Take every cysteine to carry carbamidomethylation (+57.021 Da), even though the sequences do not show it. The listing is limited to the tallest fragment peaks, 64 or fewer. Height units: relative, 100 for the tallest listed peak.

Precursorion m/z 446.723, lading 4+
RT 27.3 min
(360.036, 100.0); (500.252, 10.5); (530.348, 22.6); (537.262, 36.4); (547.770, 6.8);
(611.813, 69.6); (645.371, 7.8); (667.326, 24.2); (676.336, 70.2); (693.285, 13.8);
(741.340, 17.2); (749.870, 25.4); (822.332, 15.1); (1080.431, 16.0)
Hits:
* GVEFEYREEDLRNK | 0.90
PTMs: none; Chemical formula: C77H118N22O27; Theoretical neutral mass: 1782.8537 Da; Share of listed intensity explained: 53%; Cleavages seen: 5 of 13; Source protein: Glutathione S-transferase U19 (GSTU19, Q9ZRW8); Residues: 27-40; Taxon: Arabidopsis thaliana; Order not fixed by the main ion series: G1-E3, Y6-E9, L11-K14
Assigned peaks:
y11^3	500.252
y4	530.348
y9^2	611.813
y5	645.371
y10-H2O^2	667.326
y10^2	676.336
y11^2	749.870

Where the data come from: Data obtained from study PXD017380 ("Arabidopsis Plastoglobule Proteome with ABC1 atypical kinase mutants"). The sample material stems from Arabidopsis thaliana. Sample details: strain: Col-0; time: 2.5 weeks growth; medium: soil, 16 hour photoperiod. Digest: trypsin. Instrument = Q Exactive.